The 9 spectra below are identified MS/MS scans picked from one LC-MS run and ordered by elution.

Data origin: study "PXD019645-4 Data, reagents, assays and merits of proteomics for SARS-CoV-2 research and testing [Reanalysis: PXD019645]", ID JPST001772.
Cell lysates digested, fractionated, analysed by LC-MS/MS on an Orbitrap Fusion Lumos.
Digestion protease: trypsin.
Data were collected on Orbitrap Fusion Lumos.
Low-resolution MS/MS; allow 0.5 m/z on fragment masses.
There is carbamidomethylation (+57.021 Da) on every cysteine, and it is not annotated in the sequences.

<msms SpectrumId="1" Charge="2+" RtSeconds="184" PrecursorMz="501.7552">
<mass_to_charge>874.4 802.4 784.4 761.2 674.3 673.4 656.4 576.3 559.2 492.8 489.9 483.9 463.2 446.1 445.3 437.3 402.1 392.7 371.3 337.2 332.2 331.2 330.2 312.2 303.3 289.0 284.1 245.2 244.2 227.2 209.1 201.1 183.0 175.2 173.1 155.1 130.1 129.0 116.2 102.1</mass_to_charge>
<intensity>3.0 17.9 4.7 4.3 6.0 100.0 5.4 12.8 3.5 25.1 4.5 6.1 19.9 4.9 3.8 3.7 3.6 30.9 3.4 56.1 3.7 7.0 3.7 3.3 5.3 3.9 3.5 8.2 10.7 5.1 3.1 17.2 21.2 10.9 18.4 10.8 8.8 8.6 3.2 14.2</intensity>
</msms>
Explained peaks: 175.2 y1+ +R; 303.3 y2+ +K; 463.2 y3+ +C; 576.3 y4+ +L; 673.4 y5+ +P; 337.2 y5++; 802.4 y6+ +E; 437.3 y7++ +A; 201.1 b2+ +EA; 330.2 b3+ +E; 445.3 y3-H2O+; 446.1 y3-NH3+; 559.2 y4-NH3+; 656.4 y5-NH3+; 784.4 y6-H2O+; 392.7 y6-H2O++; 183.0 b2-H2O+; 312.2 b3-H2O+; 102.1 a1+; 173.1 a2+; 492.8 parent-H2O++; 674.3 y5+ 13C
Possible identities:
* EAEPLCKR: confident
Formula: C41H71N13O14S
Bond coverage: 7 of 7
Neutral mass: 1001.496 Da

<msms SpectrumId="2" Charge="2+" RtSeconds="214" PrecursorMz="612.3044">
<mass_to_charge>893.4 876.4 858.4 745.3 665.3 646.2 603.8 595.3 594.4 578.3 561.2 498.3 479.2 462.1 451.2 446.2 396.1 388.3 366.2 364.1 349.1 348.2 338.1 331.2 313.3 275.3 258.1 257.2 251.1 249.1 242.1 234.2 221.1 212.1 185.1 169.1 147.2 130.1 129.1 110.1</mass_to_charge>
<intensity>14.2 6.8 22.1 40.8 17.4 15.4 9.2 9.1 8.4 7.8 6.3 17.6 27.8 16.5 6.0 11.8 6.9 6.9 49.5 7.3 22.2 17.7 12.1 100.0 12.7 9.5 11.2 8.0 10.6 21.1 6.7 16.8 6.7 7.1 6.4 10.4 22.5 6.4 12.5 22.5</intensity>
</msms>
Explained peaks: 147.2 y1+ +K; 234.2 y2+ +S; 331.2 y3+ +P; 446.2 y4+ +D; 646.2 y6+ +AE; 745.3 y7+ +V; 858.4 y8+ +I; 498.3 y9++ +H; 366.2 b3+ +NNH; 479.2 b4+ +I; 578.3 b5+ +V; 893.4 b8+ +AED; 129.1 y1-H2O+; 364.1 y7-H2O++; 212.1 b2-NH3+; 348.2 b3-H2O+; 349.1 b3-NH3+; 462.1 b4-NH3+; 561.2 b5-NH3+; 876.4 b8-NH3+; 338.1 a3+; 451.2 a4+; 110.1 imm. H
Possible identities:
* NNHIVAEDPSK: confident
Formula: C51H82N16O19
Bond coverage: 8 of 10
Neutral mass: 1222.594 Da

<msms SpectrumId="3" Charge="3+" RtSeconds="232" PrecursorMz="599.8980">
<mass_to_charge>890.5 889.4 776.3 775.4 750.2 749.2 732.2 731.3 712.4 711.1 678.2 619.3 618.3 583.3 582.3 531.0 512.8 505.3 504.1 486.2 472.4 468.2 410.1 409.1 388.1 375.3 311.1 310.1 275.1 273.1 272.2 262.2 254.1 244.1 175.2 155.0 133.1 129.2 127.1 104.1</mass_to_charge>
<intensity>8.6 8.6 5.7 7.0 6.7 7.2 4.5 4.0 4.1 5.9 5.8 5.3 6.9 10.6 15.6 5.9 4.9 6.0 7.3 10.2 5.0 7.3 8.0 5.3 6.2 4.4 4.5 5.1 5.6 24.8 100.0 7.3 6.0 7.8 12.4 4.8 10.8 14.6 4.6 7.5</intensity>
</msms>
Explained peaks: 175.2 y1+ +R; 272.2 y2+ +P; 678.2 y6+; 775.4 y7+ +P; 889.4 y9+ +GG; 244.1 b2+ +KD; 618.3 b6+; 749.2 b7+ +M; 375.3 b7++; 731.3 b7-H2O+; 732.2 b7-NH3+; 104.1 imm. M
Possible identities:
* KDDGDSMCGGPGM(ox)SDPR: confident
Formula: C67H108N22O30S3
Bond coverage: 8 of 16
Neutral mass: 1796.672 Da

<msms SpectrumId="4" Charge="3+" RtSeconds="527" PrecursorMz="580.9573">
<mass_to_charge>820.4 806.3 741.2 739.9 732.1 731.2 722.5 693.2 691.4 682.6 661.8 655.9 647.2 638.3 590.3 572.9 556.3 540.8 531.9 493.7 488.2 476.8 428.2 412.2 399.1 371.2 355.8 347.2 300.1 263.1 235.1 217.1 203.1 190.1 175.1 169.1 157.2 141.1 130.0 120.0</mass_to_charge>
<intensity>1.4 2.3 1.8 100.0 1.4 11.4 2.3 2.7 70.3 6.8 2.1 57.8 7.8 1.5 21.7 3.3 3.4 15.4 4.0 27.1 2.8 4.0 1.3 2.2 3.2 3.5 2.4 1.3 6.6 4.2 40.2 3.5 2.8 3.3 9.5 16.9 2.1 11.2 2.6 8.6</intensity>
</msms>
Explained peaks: 175.1 y1+ +R; 355.8 y6++; 412.2 y7++ +L; 476.8 y8++ +E; 540.8 y9++ +Q; 590.3 y10++ +V; 655.9 y11++ +M; 691.4 y12++ +A; 739.9 y13++ +P; 493.7 y13+++; 263.1 b2+ +DF; 371.2 y3-NH3+; 556.3 y5-NH3+; 235.1 a2+; 731.2 y13-H2O++ or y13-NH3++; 120.0 imm. F
Possible identities:
* DFPAMVQELHQGGRR: confident
Formula: C74H117N25O22S
Bond coverage: 9 of 14
Neutral mass: 1739.850 Da

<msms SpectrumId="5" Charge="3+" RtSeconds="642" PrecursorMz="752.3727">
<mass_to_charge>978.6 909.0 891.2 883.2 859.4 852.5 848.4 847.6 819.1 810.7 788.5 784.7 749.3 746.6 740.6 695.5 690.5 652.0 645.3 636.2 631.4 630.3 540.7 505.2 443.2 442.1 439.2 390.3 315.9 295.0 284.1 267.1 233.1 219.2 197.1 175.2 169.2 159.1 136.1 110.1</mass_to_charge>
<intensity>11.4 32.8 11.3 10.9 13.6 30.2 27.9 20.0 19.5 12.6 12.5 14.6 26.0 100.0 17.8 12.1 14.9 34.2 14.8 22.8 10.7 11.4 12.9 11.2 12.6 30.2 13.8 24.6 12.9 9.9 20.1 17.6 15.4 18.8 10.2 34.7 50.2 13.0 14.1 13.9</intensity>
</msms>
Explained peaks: 175.2 y1+ +R; 390.3 y3+ +QS; 505.2 y4+ +D; 636.2 y5+ +M; 749.3 y6+ +L; 848.4 y7+ +V; 788.5 y13++; 852.5 y14++ +Q; 909.0 y15++ +L; 652.0 y16+++ +H; 690.5 y17+++ +D; 439.2 b3+ +WDH; 810.7 b13++; 284.1 b2-H2O+; 695.5 b11-H2O++; 540.7 b8++ or b13+++; 746.6 parent-H2O+++; 110.1 imm. H; 159.1 imm. W
Possible identities:
* WDHLQRPFPETVLMDQSR: confident
Formula: C100H151N29O29S
Bond coverage: 11 of 17
Neutral mass: 2254.096 Da

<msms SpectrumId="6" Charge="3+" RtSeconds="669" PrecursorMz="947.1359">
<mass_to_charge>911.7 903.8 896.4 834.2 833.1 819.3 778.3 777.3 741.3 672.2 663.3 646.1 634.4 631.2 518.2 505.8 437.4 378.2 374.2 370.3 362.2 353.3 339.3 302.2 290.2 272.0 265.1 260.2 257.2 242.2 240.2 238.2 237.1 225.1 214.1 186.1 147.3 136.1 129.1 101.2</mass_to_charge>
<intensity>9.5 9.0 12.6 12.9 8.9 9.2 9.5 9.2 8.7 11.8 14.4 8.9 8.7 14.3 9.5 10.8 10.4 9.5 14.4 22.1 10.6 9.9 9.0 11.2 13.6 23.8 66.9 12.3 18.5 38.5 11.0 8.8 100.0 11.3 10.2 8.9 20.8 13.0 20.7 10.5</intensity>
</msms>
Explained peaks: 147.3 y1+ +K; 260.2 y2+ +L; 374.2 y3+ +N; 663.3 y6+ +STT; 778.3 y7+ +D; 911.7 y16++; 265.1 b2+ +TY; 378.2 b3+ +L; 634.4 b5+ +QQ; 129.1 y1-H2O+; 242.2 y2-H2O+; 237.1 a2+; 136.1 imm. Y
Possible identities:
* TYLQQIGVDMDKIHGQAYDSTTNLK: confident
Formula: C123H195N33O42S
Bond coverage: 9 of 24
Neutral mass: 2838.386 Da

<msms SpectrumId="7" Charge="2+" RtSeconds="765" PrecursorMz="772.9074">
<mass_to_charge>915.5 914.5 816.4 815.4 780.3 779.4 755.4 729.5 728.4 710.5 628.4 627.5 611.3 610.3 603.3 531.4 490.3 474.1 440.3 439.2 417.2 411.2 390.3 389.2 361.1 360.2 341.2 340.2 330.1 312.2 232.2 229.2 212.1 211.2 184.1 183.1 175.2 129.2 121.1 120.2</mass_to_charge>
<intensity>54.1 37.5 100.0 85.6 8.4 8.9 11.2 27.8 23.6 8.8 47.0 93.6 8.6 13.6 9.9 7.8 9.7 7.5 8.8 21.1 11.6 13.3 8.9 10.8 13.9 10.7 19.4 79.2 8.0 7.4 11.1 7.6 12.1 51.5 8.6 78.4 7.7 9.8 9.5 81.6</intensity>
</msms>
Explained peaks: 175.2 y1+ +R; 232.2 y2+ +G; 360.2 y3+ +Q; 417.2 y4+ +G; 728.4 y7+ +TPL; 815.4 y8+ +S; 914.5 y9+ +V; 729.5 y14++; 389.2 b4+; 610.3 y6-NH3+; 710.5 y7-H2O+; 361.1 a4+; 603.3 a6+; 627.5 y6+ or y12++; 120.2 imm. F
Possible identities:
* SGFPLEVSTPLGQGR: confident
Formula: C68H109N19O22
Bond coverage: 9 of 14
Neutral mass: 1543.800 Da

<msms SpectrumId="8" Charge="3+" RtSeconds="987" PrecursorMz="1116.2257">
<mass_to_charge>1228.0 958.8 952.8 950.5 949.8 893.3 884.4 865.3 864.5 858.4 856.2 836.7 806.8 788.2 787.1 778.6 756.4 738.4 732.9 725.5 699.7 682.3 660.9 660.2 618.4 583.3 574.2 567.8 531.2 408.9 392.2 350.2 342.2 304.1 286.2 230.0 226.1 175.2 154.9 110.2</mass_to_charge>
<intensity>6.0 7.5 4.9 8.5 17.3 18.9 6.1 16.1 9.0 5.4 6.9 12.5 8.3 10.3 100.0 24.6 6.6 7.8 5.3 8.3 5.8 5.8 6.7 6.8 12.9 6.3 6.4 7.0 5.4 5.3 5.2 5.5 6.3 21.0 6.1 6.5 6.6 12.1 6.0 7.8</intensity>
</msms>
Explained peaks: 175.2 y1+ +R; 304.1 y2+ +E; 408.9 y7++; 787.1 y15++; 836.7 y16++ +V; 949.8 y18++ +LL; 864.5 y25+++; 230.0 b2+ +DN; 531.2 b5+ +EDG; 756.4 b7+ +PQ; 893.3 b8+ +H; 618.4 b12++; 725.5 b14++ +VD; 342.2 b3-NH3+; 865.3 a8+
Possible identities:
* DNEDGPQHTVAAVDLLVPGVGELFGGGLREER: fairly confident
Formula: C144H228N42O50
Bond coverage: 11 of 31
Neutral mass: 3345.655 Da

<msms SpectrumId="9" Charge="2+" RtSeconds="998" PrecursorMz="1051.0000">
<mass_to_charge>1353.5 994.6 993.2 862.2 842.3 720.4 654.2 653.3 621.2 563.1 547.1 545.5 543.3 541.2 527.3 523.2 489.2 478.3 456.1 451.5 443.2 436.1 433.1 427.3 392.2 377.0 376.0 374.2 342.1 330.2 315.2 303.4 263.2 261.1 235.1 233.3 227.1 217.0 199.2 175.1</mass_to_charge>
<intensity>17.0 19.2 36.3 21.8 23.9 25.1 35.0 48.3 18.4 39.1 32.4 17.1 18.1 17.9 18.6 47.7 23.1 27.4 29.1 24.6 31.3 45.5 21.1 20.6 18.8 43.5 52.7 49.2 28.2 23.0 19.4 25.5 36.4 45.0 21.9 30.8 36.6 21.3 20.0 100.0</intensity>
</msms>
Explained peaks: 175.1 y1+ +R; 653.3 y5+; 993.2 y8+ +PQD; 263.2 b2+ +FD; 376.0 b3+ +L; 489.2 b4+ +I; 436.1 y3-NH3+; 862.2 b7-H2O+; 235.1 a2+
Possible identities:
* FDLIFLMLDPQDEAYDR: fairly confident
Formula: C96H141N21O30S
Bond coverage: 6 of 16
Neutral mass: 2099.985 Da